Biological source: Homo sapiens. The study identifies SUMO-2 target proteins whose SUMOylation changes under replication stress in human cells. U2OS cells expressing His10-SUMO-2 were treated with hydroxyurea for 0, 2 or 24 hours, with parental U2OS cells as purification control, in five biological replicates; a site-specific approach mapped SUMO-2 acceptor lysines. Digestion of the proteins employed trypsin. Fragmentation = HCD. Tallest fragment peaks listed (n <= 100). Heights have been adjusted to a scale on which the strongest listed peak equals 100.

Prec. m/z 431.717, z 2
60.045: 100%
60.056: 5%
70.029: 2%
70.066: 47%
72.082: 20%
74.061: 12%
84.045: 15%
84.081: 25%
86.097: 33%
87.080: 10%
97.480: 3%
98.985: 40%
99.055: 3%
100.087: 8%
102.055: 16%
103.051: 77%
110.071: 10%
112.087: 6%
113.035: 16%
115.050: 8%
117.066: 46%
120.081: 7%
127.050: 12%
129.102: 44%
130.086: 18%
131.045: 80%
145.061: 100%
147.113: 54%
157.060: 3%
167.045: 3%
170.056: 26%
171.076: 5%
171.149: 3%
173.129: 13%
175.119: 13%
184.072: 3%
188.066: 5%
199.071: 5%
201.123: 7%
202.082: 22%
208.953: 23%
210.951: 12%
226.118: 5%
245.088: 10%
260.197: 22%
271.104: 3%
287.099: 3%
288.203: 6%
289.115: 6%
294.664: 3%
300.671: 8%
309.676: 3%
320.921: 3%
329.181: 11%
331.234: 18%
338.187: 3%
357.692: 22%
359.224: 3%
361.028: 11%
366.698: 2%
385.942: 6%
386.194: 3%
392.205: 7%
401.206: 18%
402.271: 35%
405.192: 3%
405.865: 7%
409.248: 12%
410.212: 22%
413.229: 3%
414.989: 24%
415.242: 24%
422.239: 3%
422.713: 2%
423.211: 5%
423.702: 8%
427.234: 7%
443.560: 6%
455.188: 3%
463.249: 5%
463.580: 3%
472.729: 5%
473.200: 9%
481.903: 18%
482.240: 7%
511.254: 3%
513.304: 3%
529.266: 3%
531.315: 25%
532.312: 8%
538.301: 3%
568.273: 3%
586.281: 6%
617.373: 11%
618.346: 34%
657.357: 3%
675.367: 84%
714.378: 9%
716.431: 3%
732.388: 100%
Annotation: y(1) +K at 147.113; y(2) +L at 260.197; y(3) +A at 331.234; y(4) +A at 402.271; y(5) +E at 531.315; y(6) +S at 618.346; y(6)(2+) at 309.676; y(7) +G at 675.367; y(7)(2+) at 338.187; y(8) +G at 732.388; y(8)(2+) at 366.698; b(1) +[+43.0058]-S at 131.045; b(2) +G at 188.066; b(3) +G at 245.088; y(1)-H2O at 129.102; y(1)-NH3 at 130.086; y(5)-H2O at 513.304; y(6)-H2O(2+) at 300.671; y(7)-H2O at 657.357; y(7)-H2O(2+) at 329.181; y(8)-H2O at 714.378; y(8)-H2O(2+) at 357.692; b(2)-H2O at 170.056; a(1) at 103.051; parent-H2O(2+) at 422.713; int(GG) at 115.050; int(GS-CO) at 117.066; int(GS-H2O) at 127.050; int(GS) at 145.061; int(GGS-H2O) at 184.072; int(GGS) at 202.082; Imm-S at 60.045; Imm-E-H2O at 84.045; Imm-K-NH3 at 84.081; Imm-L/I at 86.097; Imm-E at 102.055
Rank 1: [+43.0058]-SGGSEAALK (firm)
Monoisotopic mass: 861.4192 Da | Share of listed intensity explained: 66% | Backbone bonds with an ion: 8 of 8 | Taxon: Homo sapiens | Residues the ladder does not order: none